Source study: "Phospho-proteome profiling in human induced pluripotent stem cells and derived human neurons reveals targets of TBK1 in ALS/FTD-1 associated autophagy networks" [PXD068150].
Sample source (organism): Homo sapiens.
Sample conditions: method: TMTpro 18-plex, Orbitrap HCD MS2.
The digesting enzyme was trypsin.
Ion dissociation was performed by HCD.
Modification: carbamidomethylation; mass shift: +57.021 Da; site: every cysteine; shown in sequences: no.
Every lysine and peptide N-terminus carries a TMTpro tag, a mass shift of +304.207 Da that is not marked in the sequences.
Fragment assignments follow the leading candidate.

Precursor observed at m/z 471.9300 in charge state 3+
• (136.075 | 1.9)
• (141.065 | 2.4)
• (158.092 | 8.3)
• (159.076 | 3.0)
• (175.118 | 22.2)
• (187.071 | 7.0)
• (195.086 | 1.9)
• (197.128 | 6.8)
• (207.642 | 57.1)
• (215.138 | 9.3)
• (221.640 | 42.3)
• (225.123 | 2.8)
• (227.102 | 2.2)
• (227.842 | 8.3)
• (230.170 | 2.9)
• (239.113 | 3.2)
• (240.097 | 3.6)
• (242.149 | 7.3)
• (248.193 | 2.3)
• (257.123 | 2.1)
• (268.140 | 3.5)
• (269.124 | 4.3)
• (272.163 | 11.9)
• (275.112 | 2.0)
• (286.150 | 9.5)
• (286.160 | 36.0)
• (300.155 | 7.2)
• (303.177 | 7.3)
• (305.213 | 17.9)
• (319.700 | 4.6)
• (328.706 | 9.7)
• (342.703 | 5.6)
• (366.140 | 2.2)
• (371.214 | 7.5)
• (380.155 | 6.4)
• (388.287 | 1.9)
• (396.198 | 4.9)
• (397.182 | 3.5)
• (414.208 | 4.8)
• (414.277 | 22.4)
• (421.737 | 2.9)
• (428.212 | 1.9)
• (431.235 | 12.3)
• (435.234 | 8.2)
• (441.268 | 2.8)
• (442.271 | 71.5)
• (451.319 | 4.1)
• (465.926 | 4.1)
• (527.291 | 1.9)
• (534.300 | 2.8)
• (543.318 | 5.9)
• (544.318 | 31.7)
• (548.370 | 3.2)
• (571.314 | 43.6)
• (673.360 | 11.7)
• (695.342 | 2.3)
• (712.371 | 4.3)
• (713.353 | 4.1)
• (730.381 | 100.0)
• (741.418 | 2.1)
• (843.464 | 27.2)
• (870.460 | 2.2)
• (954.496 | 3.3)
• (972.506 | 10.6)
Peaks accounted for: y1+ +R at 175.118, y2+ +Q at 303.177, y3+ +Q at 431.235, y4+ +L at 544.318, y5+ +E at 673.360, y6+ +G at 730.381, y7+ +I at 843.464, y8+ +E at 972.506, b1+ +H at 442.271, b1++ at 221.640, b2+ +E at 571.314, b2++ at 286.160, b3++ +I at 342.703, b4+ +G at 741.418, b4++ at 371.214, b5+ +E at 870.460, y1-NH3+ at 158.092, y2-NH3+ at 286.150, y3-NH3+ at 414.208, y4-NH3+ at 527.291, y6-H2O+ at 712.371, y6-NH3+ at 713.353, y8-H2O+ at 954.496, a1+ at 414.277, a2+ at 543.318, precursor-H2O+++ at 465.926, GE-CO internal at 159.076, GE internal at 187.071, LQ internal at 242.149, QQ internal at 257.123, EIG internal at 300.155, GELQ internal at 428.212, intact tag at 305.213
ID: HEIGELQQR
How sure: 0.99
PTMs: only the fixed ones | Share of listed intensity explained: 75% | Bonds covered: 8 of 8 | Source protein: TATA element modulatory factor (TMF1, P82094) | Stretches of unproven order: none